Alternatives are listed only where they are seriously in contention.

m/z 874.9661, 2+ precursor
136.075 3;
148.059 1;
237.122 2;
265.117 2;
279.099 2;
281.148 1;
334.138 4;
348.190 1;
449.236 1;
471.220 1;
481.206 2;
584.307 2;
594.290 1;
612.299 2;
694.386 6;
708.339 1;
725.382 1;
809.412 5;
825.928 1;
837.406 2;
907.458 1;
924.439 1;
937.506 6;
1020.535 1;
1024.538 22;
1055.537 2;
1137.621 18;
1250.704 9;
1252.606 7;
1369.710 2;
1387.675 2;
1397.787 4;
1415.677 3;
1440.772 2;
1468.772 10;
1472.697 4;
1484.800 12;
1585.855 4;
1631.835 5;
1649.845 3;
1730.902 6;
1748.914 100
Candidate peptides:
* YTSFLLSKDGRTVYV (almost certain, 99%)
Modifications: none | Formula: C81H125N19O24 | Backbone bonds with an ion: 11 of 14 | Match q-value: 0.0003 | Measured neutral mass: 1747.918 Da | Order not fixed by the main ion series: S3-F4, G10-T12
Fragment ions:
  136.075 Y immonium
  237.122 a2
  265.117 b2
  281.148 y2
  334.138 b3-H2O
  348.190 internal SFL
  449.236 internal TSFL
  481.206 b4-H2O
  584.307 a5
  594.290 b5-H2O
  612.299 b5
  694.386 y6
  725.382 b6
  809.412 y7
  937.506 y8
  1024.538 y9
  1055.537 b9
  1137.621 y10
  1250.704 y11
  1369.710 b12
  1440.772 a13
  1468.772 b13
  1484.800 y13
  1585.855 y14
  1631.835 b14
  1748.914 prec
Apparently also in the isolation window: SSTYRLESTLNYGME, charge 2, m/z 875.90; its peaks: y1 148.059, y2 279.099, b7 837.406, b8 924.439, b11 1252.606, b12 1415.677, b13 1472.697

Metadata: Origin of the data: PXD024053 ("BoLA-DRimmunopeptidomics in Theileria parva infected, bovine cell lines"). Source organism: Bos taurus. These are peptides measured without any protease digest.